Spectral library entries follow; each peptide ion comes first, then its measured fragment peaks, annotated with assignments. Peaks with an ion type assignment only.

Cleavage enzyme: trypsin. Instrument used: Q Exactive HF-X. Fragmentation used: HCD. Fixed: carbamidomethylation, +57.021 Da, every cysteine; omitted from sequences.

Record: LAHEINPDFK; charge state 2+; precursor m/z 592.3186
110.073; 63 <imm(H)>
120.083; 26 <imm(F)>
129.104; 93 <y1-H2O>
130.088; 23 <y1-NH3>
147.115; 57 <y1>
157.136; 13 <a2>
185.131; 6 <b2>
209.107; 14 <int AH>
213.090; 11 <int PD>
249.100; 7 <int HE-H2O>
267.113; 21 <int HE>
294.185; 95 <y2>
304.182; 8 <b3-H2O>
322.192; 38 <b3>
338.150; 7 <int AHE>
380.198; 8 <int HEI>
451.237; 29 <b4>
494.242; 13 <int HEIN>
500.256; 100 <y8²⁺>
506.267; 23 <y4>
535.775; 23 <y9²⁺>
564.322; 19 <b5>
620.312; 13 <y5>
678.368; 22 <b6>
733.400; 25 <y6>
844.436; 10 <y7-H2O>
862.443; 41 <y7>
890.450; 16 <b8>
999.501; 11 <y8>
Confidence: confident

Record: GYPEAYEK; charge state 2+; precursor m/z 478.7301
102.057; 4 <imm(E)>
129.104; 100 <y1-H2O>
130.088; 19 <y1-NH3>
136.078; 27 <imm(Y)>
147.115; 35 <y1>
193.100; 42 <a2>
221.095; 4 <b2>
258.148; 10 <y2-H2O>
298.144; 6 <int PEA>
368.684; 38 <y6²⁺>
639.306; 7 <y5>
736.361; 21 <y6>
Confidence: confident